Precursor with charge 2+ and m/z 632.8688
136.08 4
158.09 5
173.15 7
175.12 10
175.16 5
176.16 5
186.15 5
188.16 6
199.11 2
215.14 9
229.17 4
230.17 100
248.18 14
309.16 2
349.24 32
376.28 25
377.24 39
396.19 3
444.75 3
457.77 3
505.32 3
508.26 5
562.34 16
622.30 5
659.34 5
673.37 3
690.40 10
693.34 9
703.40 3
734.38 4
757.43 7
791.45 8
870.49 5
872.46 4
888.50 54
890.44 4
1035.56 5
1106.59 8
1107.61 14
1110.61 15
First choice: [TMT6plex]-FPTQGEK[TMT6plex], firm
Chemical formula: C52[13C]8H95N11[15N]2O16 | Intensity explained: 65% | Bond coverage: 6 of 6 | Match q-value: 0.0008 | Measured neutral mass: 1263.723 Da
Peak labels: tag ion = 230.17, y6 = 888.50, b1 = 377.24, a1 = 349.24, y1 = 376.28, y3 = 562.34, y4 = 690.40, y5 = 791.45, y6-H2O = 870.49, y4-NH3 = 673.37, y6(2+) = 444.75, y2 = 505.32, b4 = 703.40, int. PT = 199.11

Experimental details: Species sampled: Homo sapiens. Conditions of this sample: material: lung tissue; clinical group: never-smoker lung adenocarcinoma without EGFR or ALK alteration; extract: tryptic peptides, high-pH reversed-phase fraction, global proteome; fraction: 7. The peptides result from digestion with trypsin. Spectra were recorded on Q Exactive using HCD fragmentation.